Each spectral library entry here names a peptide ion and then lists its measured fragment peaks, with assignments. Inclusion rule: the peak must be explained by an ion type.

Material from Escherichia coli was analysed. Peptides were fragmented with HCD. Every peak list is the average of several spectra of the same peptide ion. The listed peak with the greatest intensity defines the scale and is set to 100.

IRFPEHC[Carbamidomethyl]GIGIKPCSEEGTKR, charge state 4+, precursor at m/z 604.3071
102.055 = 7 immonium E
110.072 = 100 immonium H
120.081 = 9 immonium F
133.043 = 18 immonium C(cam)
173.074 = 12 internal-PC-CO
175.119 = 32 y1
201.069 = 9 internal-PC
218.059 = 10 internal-C[Carbamidomethyl]G
228.134 = 10 internal-GIG
253.166 = 18 b2-NH3
270.193 = 11 b2
331.143 = 7 internal-C[Carbamidomethyl]GI
388.165 = 9 internal-C[Carbamidomethyl]GIG
390.711 = 19 b6++
417.261 = 11 b3
461.284 = 24 y4
470.727 = 12 b7++
499.238 = 31 b8++
503.735 = 8 y9++
555.779 = 7 b9++
584.291 = 23 b10++
590.326 = 20 y5
615.362 = 23 a5
643.357 = 57 b5
719.368 = 8 y6
752.421 = 9 a6
780.416 = 23 b6
806.401 = 21 y7
909.409 = 25 y8
988.449 = 6 y9-H2O
1006.463 = 61 y9
1134.553 = 8 y10
Conf.: 99%

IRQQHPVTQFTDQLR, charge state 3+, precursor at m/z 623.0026
158.093 = 3 y1-NH3
169.135 = 34 internal-PV-CO
175.120 = 21 y1
197.130 = 15 internal-PV
230.115 = 7 internal-TQ
253.167 = 4 b2-NH3
280.168 = 5 internal-PVT-H2O
298.179 = 4 internal-PVT
332.190 = 29 b5++
380.717 = 20 b6++
426.237 = 4 internal-PVTQ
430.251 = 28 b7++
471.771 = 14 b8-H2O++
480.776 = 8 b8++
498.319 = 3 a4
526.314 = 15 b4
531.292 = 9 y4
535.800 = 6 b9-H2O++
544.805 = 9 b9++
593.818 = 7 y10-H2O++
602.823 = 17 y10++
614.329 = 5 y5-H2O
617.004 = 8 parent-H2O+++
617.336 = 13 parent-NH3+++
632.341 = 22 y5
635.378 = 24 a5
646.348 = 4 b5-NH3
647.341 = 3 b5-NH3 13C
663.372 = 100 b5
726.379 = 5 b12++
779.410 = 35 y6
859.494 = 5 b7
889.461 = 4 y7-H2O
890.445 = 9 y7-NH3
907.469 = 19 y7
991.499 = 4 y8-NH3
1008.517 = 88 y8
1107.588 = 11 y9
1204.639 = 16 y10
Conf.: 99%

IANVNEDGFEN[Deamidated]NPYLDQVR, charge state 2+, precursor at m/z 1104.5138
157.134 = 21 a2
175.119 = 64 y1
185.128 = 43 b2
186.087 = 30 internal-AN
229.118 = 17 internal-LD
299.171 = 66 b3
402.246 = 69 y3
517.272 = 47 y4
630.359 = 26 y5
890.475 = 100 y7
1004.516 = 100 y8
1119.549 = 32 y9
1248.591 = 18 y10
1452.676 = 34 y12
1567.698 = 27 y13
1810.795 = 28 y15
Conf.: 95%

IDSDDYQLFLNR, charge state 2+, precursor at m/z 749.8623
120.081 = 80 immonium F
136.076 = 75 immonium Y
158.092 = 18 y1-NH3
175.119 = 100 y1
201.123 = 90 a2
229.118 = 96 b2
242.150 = 24 internal-QL
251.102 = 26 internal-DY-CO
272.136 = 37 y2-NH3
279.096 = 14 internal-DY
289.162 = 48 y2
292.129 = 32 internal-YQ
316.151 = 15 b3
385.215 = 23 y3-NH3
402.246 = 62 y3
433.120 = 29 internal-DSDD
532.287 = 14 y4-NH3
549.314 = 97 y4
662.398 = 90 y5
773.430 = 23 y6-NH3
790.456 = 67 y6
953.519 = 69 y7
1068.546 = 40 y8
1183.574 = 19 y9
1270.606 = 54 y10
1385.631 = 37 y11
Conf.: 99%